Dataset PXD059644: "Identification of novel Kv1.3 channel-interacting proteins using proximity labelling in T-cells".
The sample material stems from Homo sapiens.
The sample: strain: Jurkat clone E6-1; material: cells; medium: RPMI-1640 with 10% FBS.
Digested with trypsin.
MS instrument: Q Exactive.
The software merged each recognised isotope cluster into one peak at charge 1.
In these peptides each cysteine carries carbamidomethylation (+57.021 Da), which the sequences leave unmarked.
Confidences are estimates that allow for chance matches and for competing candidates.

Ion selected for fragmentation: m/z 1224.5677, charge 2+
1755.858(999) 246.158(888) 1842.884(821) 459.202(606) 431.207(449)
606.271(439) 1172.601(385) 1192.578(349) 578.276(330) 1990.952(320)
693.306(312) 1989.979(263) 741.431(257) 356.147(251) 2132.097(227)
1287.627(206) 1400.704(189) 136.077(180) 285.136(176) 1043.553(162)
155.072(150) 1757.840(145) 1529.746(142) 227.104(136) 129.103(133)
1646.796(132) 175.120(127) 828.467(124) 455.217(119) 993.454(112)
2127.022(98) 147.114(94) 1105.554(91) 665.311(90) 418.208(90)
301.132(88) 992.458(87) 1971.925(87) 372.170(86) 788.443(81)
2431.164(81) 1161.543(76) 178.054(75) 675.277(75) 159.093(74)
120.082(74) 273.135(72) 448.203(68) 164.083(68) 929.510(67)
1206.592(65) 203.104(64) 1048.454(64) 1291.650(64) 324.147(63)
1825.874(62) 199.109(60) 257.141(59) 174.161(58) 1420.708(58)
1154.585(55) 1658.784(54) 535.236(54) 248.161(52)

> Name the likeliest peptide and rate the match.
ASYHFSPEELDENTSPLLGDAR - high

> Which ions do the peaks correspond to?
m/z 120.082: immonium F
m/z 136.077: immonium Y
m/z 175.120: y1
m/z 199.109: int PE-CO
m/z 227.104: int PE
m/z 246.158: y2
m/z 257.141: int HF-CO
m/z 273.135: int YH-CO
m/z 285.136: int HF
m/z 301.132: int YH
m/z 356.147: int PEE
m/z 372.170: int HFS
m/z 418.208: y4
m/z 431.207: a4
m/z 448.203: int YHF
m/z 459.202: b4
m/z 535.236: int SYHF
m/z 578.276: a5
m/z 606.271: b5
m/z 665.311: a6
m/z 693.306: b6
m/z 741.431: y7
m/z 828.467: y8
m/z 929.510: y9
m/z 1043.553: y10
m/z 1048.454: b9
m/z 1154.585: y11-H2O
m/z 1161.543: b10
m/z 1172.601: y11
m/z 1287.627: y12
m/z 1400.704: y13
m/z 1529.746: y14
m/z 1658.784: y15
m/z 1755.858: y16
m/z 1825.874: y17-NH3
m/z 1842.884: y17
m/z 1971.925: y18-H2O
m/z 1989.979: y18
m/z 2127.022: y19

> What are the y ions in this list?
y1, y2, y4, y7, y8, y9, y10, y11, y12, y13, y14, y15, y16, y17, y18 and y19.

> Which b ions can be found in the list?
b4, b5, b6, b9 and b10.